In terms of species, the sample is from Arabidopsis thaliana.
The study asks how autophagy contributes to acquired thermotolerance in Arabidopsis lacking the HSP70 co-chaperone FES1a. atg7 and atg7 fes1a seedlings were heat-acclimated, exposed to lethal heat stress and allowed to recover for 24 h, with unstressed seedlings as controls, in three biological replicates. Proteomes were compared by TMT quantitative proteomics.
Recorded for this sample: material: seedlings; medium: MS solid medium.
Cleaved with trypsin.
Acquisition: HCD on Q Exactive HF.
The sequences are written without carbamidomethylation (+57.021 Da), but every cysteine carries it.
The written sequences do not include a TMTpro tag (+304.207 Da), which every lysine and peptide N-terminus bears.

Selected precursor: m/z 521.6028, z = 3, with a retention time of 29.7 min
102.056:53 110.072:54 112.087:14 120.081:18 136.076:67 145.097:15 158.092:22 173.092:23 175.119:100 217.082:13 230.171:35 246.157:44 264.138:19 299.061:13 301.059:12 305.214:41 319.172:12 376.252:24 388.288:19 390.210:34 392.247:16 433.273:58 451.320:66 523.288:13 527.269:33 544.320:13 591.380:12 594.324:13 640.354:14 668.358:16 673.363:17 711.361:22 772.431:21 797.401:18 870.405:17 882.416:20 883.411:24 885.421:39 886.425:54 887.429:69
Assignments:
- 175.119: y1
- 319.172: y3
- 390.210: y4
- 527.269: y5
- 264.138: y5(2+)
- 640.354: y6
- 376.252: b1
- 523.288: b2
- 594.324: b3
- 158.092: y1-NH3
- 102.056: imm. E
- 110.072: imm. H
- 112.087: imm. R-NH3
- 305.214: intact tag
Proposed peptide: AM[+15.9949]AEEALHASGR
How sure: 99%
Molecular formula: C58[13C]7H108N18[15N]2O22S
Calculated monoisotopic mass: 1561.7843 Da
Precursor mass error: +1.4 ppm
Bonds covered: 8 of 11
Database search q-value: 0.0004
Precursor neutral mass: 1561.787 Da
Residues whose order the peaks leave open: E4-A6, S10-G11